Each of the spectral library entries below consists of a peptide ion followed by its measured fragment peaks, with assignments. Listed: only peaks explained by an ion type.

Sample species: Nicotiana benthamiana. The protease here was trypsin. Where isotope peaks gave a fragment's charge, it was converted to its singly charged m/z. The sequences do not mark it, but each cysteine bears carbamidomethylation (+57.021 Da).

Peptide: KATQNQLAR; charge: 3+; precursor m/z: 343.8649
1. 246.156, 999 (y2)
2. 359.240, 464 (y3)
3. 175.119, 419 (y1)
4. 470.271, 167 (y4-NH3)
5. 654.319, 149 (b6-NH3)
6. 101.071, 129 (immonium Q)
7. 200.139, 98 (b2)
8. 301.186, 89 (b3)
9. 158.092, 86 (y1-NH3)
10. 487.299, 86 (y4)
11. 229.130, 85 (y2-NH3)
12. 429.246, 76 (b4)
13. 412.218, 74 (b4-NH3)
14. 272.146, 58 (b5^2)
15. 526.265, 49 (b5-NH3)
16. 543.289, 39 (b5)
Certainty: 0.99